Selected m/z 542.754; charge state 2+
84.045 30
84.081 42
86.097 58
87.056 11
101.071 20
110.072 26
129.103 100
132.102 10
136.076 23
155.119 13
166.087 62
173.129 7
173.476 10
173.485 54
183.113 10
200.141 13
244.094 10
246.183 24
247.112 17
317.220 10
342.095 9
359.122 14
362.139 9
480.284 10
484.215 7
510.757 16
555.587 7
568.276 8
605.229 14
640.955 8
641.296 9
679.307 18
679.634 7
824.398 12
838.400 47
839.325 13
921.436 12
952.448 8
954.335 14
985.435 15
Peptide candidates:
#1 VM(ox)DQDYAKV (99%)
Mods: oxidation on M2; Formula: C46H73N11O17S; Matched intensity: 41%; Organism: Homo sapiens; Order not shown by the fragments: Q4-D5
Ion assignments: 84.045 imm(Q-17); 84.081 imm(K-17); 101.071 imm(Q); 136.076 imm(Y); 183.113 b2-64; 246.183 y2; 247.112 b2; 317.220 y3; 359.122 int. DQD; 362.139 b3; 480.284 y4; 484.215 b8^2; 510.757 prec-64^2; 605.229 b5; 838.400 y7; 839.325 b7; 921.436 y8-64; 985.435 y8

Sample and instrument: The biological material was derived from Homo sapiens. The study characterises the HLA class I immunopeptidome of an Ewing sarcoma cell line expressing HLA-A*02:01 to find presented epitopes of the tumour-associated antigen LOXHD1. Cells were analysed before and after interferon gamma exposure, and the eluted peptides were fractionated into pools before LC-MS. Conditions of this sample: run type: fraction series; strain: SK-N-MC expressing HLA-A*02:01; material: cells; health: Ewing sarcoma; treatment: interferon gamma; dose: 100 IU/mL; time: 24 h; extract: HLA class I peptides (bb7.2 immunoprecipitation); fraction: 1. The peptides went into the measurement without being digested by a protease. Fragmentation was carried out by HCD, with Orbitrap Fusion as the instrument.